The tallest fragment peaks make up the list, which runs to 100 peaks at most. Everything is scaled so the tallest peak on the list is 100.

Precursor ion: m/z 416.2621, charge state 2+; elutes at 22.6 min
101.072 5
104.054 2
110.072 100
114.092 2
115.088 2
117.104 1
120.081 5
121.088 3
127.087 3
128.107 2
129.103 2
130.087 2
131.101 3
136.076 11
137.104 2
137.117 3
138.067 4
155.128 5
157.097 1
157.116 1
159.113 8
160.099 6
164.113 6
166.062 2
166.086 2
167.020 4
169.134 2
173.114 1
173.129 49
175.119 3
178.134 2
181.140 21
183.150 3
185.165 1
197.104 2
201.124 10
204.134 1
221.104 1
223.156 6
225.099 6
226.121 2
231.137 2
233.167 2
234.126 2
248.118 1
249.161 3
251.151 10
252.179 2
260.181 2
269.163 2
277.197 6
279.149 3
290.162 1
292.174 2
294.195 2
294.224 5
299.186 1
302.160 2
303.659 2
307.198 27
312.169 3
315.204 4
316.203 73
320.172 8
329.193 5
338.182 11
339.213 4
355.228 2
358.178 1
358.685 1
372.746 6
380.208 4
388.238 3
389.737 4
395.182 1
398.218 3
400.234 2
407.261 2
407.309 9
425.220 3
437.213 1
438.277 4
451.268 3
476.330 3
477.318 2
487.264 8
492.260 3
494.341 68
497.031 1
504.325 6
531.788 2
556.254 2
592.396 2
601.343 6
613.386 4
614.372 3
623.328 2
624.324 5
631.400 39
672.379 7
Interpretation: SLHSIIR[+6.0201], 0.99
Modifications: a heavy SILAC label on R7; Calculated monoisotopic mass: 830.5070 Da; Mass error: +3.2 ppm; Share of listed intensity explained: 69%; Backbone bonds with an ion: 6 of 6; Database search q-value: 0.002; Source protein: Tubulin--tyrosine ligase-like protein 12 (TTLL12, Q14166); Protein positions: 434-440; Species: Homo sapiens; Measured neutral mass: 830.510 Da; Residues whose order the peaks leave open: none
Peak assignments:
181.140	y1
294.224	y2
407.309	y3
494.341	y4
631.400	y5
316.203	y5²⁺
372.746	y6²⁺
201.124	b2
338.182	b3
425.220	b4
164.113	y1-NH3
277.197	y2-NH3
476.330	y4-H2O
477.318	y4-NH3
613.386	y5-H2O
614.372	y5-NH3
307.198	y5-H2O²⁺
320.172	b3-H2O
173.129	a2
407.261	prec-H2O²⁺
197.104	internal HS-CO
223.156	internal LH-CO
225.099	internal HS
251.151	internal LH
451.268	internal LHSI
110.072	Imm-H

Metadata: The sample was sourced from Homo sapiens. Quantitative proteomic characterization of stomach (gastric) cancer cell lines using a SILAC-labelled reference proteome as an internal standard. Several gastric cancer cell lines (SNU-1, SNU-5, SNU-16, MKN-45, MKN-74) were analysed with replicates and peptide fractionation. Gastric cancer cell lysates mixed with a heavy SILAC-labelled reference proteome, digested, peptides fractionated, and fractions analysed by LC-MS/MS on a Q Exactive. The sample: strain: SNU-16; material: cells; health: stomach cancer; fraction: fraction 6. Proteolysis: trypsin. Which instrument and fragmentation? Q Exactive and HCD.